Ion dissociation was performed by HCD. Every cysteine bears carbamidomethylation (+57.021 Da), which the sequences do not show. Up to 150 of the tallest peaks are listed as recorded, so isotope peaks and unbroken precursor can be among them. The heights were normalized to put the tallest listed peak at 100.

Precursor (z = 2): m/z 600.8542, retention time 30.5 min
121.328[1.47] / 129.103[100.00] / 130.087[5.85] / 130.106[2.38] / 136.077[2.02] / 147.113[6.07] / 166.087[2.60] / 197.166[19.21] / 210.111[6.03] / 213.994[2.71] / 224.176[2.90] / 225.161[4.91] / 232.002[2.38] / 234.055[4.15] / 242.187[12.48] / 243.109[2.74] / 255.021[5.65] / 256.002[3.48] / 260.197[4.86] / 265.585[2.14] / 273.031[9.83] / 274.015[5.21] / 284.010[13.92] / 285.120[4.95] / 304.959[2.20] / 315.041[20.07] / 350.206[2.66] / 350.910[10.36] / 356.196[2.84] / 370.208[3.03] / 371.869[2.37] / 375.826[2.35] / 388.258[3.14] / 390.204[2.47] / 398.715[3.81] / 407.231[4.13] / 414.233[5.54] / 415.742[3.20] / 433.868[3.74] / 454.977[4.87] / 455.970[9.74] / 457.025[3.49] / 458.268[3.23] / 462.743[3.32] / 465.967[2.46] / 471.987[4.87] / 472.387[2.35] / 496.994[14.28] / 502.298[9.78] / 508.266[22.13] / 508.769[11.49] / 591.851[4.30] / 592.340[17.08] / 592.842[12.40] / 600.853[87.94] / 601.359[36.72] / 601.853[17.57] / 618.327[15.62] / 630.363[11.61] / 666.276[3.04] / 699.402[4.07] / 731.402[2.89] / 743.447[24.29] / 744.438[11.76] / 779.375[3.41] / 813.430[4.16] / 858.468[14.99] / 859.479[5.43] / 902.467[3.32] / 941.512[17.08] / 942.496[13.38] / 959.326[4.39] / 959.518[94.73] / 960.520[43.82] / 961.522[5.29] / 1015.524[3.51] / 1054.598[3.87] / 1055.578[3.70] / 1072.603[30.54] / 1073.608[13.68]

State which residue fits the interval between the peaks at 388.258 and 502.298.
Measured gap 114.040 versus residue mass 114.043: a match to asparagine (N).

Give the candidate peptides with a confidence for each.
KITDLQNQLK (0.99)

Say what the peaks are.
129.103: y1-H2O; 130.087: y1-NH3; 130.106: y1-H2O isotope; 147.113: y1; 224.176: b2-H2O; 225.161: b2-NH3; 242.187: b2; 243.109: QN internal; 260.197: y2; 350.206: b6^2; 356.196: LQN internal; 388.258: y3; 398.715: b7-NH3^2; 407.231: b7^2; 458.268: b4; 462.743: b8-NH3^2; 502.298: y4; 591.851: prec-H2O^2; 592.340: prec-NH3^2; 592.842: prec-NH3^2 isotope; 600.853: prec^2; 601.359: prec^2 isotope; 630.363: y5; 699.402: b6; 743.447: y6; 813.430: b7; 858.468: y7; 941.512: b8; 942.496: y8-NH3; 959.518: y8; 960.520: y8 isotope; 961.522: y8 2nd isotope; 1054.598: b9; 1055.578: y9-NH3; 1072.603: y9; 1073.608: y9 isotope

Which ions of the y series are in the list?
y1, y2, y3, y4, y5, y6, y7, y8 and y9.

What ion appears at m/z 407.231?
The ion b7^2 gives the peak at m/z 407.231; it corresponds to the first 7 residues (KITDLQN), charge 2+.